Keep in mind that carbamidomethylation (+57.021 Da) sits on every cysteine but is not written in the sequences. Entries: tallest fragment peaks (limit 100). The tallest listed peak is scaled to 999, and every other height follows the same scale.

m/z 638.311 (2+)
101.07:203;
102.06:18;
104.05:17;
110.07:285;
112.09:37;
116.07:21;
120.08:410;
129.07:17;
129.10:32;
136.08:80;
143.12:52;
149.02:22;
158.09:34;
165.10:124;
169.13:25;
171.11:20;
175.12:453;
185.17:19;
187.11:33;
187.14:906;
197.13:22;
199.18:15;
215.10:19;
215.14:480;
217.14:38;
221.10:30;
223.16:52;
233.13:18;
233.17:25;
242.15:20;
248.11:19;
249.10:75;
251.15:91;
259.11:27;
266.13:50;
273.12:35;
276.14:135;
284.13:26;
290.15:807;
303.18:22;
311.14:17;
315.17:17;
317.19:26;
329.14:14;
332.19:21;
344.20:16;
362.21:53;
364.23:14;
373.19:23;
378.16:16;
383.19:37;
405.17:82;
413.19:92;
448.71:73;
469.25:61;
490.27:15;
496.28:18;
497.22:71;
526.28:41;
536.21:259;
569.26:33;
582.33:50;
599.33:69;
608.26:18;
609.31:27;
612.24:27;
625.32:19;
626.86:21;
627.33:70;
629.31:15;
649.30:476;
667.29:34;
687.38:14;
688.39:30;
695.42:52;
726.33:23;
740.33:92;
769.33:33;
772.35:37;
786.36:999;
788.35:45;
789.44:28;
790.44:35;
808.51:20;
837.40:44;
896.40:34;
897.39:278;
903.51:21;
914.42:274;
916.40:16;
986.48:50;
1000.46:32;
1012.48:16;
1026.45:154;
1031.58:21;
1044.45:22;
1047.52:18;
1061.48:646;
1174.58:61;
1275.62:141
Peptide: TLFQHLMDDR - very strong
Modifications: none | Molecular formula: C55H86N16O17S | Explained intensity: 79% | Cleavages seen: 9 of 9 | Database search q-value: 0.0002 | Protein: Phosphate-specific transport system accessory protein PhoU (SRIMR7_16395, A0ABY3Z0C0) | Taxon: Streptomyces rimosus | Observed mass: 1274.607 Da | Residues the ladder does not order: none
Assigned peaks: y1 (175.12); y2 (290.15); y3 (405.17); y4 (536.21); y5 (649.30); y6 (786.36); y7 (914.42); y8 (1061.48); y9 (1174.58); b2 (215.14); b5 (627.33); b8 (986.48); y1-NH3 (158.09); y2-NH3 (273.12); y6-NH3 (769.33); y7-H2O (896.40); y7-NH3 (897.39); y7-H2O++ (448.71); y8-NH3 (1044.45); b2-H2O (197.13); b3-H2O (344.20); a2 (187.14); a5 (599.33); prec-H2O++ (629.31); prec (1275.62); int. HL-CO (223.16); int. HL (251.15); int. QH (266.13); int. FQ (276.14); int. FQH (413.19); int. HLMD (497.22); int. LFQH (526.28); Imm-Q (101.07); Imm-M (104.05); Imm-H (110.07); Imm-R-NH3 (112.09); Imm-F (120.08)

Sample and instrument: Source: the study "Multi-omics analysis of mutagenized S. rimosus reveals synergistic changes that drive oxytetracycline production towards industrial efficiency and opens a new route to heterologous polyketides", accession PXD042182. Biological source: Streptomyces rimosus subsp. rimosus. Sample details: material: cells. The protease used was trypsin. Instrument: Q Exactive HF. Fragment m/z values are singly charged equivalents where a charge could be assigned, and as recorded otherwise.